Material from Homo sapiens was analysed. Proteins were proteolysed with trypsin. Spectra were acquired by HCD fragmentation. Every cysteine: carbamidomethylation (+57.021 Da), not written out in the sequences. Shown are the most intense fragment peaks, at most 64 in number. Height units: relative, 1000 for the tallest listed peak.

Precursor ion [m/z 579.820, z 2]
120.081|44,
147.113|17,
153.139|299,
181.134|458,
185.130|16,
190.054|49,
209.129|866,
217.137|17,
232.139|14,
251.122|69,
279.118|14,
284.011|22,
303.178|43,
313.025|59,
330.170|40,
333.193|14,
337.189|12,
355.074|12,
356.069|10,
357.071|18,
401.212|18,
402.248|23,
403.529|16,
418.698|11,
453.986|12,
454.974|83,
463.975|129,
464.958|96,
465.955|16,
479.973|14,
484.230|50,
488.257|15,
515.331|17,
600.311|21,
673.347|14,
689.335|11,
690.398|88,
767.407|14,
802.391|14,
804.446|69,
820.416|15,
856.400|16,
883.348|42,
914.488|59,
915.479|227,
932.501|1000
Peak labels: 147.113 y1 | 333.193 y2 | 690.398 y5 | 804.446 y6 | 932.501 y7 | 915.479 y7-NH3 | 209.129 b2-H2O | 337.189 b3-H2O | 120.081 immonium F
Possible peptides: {"(ac)-LAQNPLFWK": 0.98}
Calculated monoisotopic mass: 1157.6233 Da | Cleavages seen: 5 of 8 | Organism: Homo sapiens | Neutral mass: 1157.625 Da